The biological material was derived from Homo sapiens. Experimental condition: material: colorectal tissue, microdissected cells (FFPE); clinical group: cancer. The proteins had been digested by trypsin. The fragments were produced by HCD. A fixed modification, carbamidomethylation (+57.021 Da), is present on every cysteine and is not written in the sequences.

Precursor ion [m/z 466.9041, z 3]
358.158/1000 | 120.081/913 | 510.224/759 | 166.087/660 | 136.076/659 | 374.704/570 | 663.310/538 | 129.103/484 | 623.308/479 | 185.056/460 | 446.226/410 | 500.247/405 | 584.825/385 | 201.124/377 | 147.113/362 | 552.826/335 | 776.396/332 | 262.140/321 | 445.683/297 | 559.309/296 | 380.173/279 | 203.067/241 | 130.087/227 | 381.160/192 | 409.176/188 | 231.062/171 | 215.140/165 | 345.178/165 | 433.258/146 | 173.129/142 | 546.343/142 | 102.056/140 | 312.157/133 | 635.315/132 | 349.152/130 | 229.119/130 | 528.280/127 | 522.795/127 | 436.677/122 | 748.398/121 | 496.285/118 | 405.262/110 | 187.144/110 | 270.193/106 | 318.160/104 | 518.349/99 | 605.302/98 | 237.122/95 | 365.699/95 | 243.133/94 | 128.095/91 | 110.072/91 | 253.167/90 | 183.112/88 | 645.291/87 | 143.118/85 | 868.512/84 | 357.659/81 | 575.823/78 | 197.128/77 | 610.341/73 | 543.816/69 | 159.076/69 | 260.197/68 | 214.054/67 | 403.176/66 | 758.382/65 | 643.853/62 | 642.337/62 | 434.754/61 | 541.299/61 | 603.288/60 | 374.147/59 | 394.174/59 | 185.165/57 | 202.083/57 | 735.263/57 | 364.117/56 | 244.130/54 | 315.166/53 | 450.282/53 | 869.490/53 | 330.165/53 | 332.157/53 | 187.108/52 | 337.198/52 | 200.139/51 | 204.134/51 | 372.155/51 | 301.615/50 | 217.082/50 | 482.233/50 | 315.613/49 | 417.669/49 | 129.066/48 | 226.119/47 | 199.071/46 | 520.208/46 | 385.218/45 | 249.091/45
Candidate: DDIRYLLTM[Oxidation]DK
Confidence: high
Runners-up: none in contention
Formula: C60H99N15O21S | Cleavages seen: 10 of 10
Peaks accounted for:
- 147.11: y1
- 262.14: y2
- 409.18: y3
- 510.22: y4
- 623.31: y5
- 312.16: y5++
- 528.28: y8++
- 584.83: y9++
- 642.34: y10++
- 231.06: b2
- 500.25: b4
- 663.31: b5
- 332.16: b5++
- 776.40: b6
- 129.10: y1-H2O
- 130.09: y1-NH3
- 244.13: y2-H2O
- 345.18: y3-CH4SO
- 446.23: y4-CH4SO
- 559.31: y5-CH4SO
- 605.30: y5-H2O
- 496.29: y8-CH4SO++
- 552.83: y9-CH4SO++
- 575.82: y9-H2O++
- 610.34: y10-CH4SO++
- 482.23: b4-H2O
- 758.38: b6-H2O
- 203.07: a2
- 635.32: a5
- 748.40: a6
- 364.12: internal TM[Oxidation]D
- 385.22: internal DIR
- 433.26: internal IRY
- 546.34: internal IRYL
- 136.08: Y immonium